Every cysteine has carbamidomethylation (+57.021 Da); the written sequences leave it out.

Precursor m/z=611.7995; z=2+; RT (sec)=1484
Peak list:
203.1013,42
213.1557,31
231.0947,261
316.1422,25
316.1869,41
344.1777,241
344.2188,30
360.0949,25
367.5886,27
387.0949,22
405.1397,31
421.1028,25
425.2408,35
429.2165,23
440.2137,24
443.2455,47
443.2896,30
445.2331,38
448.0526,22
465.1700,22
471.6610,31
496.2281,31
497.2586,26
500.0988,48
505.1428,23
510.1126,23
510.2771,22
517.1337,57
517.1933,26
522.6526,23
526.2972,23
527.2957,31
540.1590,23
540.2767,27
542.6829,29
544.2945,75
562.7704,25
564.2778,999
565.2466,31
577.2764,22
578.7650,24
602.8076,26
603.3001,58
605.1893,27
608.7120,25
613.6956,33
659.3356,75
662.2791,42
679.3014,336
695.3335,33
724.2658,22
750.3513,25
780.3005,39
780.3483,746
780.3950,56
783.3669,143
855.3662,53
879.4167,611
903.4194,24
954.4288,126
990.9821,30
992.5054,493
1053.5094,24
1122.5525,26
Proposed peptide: TEIVTDPYRE [confident]
Elemental formula: C53H83N13O20
Theoretical neutral mass: 1221.5877 Da
Precursor error: -2.7 ppm
Intensity explained: 72%
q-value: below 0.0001
Protein: Release factor glutamine methyltransferase (prmC, Q9A9T7)
Protein positions: 41-50
Cleavage: one end was not made by the enzyme
Annotated peaks: 203.1013 = a2; 231.0947 = b2; 316.1869 = a3; 344.1777 = b3; 425.2408 = b4-H2O; 440.2137 = y7++; 443.2455 = b4; 526.2972 = b5-H2O; 544.2945 = b5; 564.2778 = y4; 602.8076 = p-H2O++; 659.3356 = b6; 662.2791 = y5-NH3; 679.3014 = y5; 780.3483 = y6; 879.4167 = y7; 992.5054 = y8

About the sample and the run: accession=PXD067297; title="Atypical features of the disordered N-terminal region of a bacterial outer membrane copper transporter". In terms of species, the sample is from Caulobacter vibrioides NA1000. Caulobacter vibrioides strains with mutated or truncated PcoB (outer membrane copper transporter) and PcoA were compared by proteomics of periplasmic/outer membrane fractions. The study asks how the PcoB N-terminal domain affects PcoA and PcoB abundance and stability. enzyme=trypsin. Instrument used: timsTOF Pro.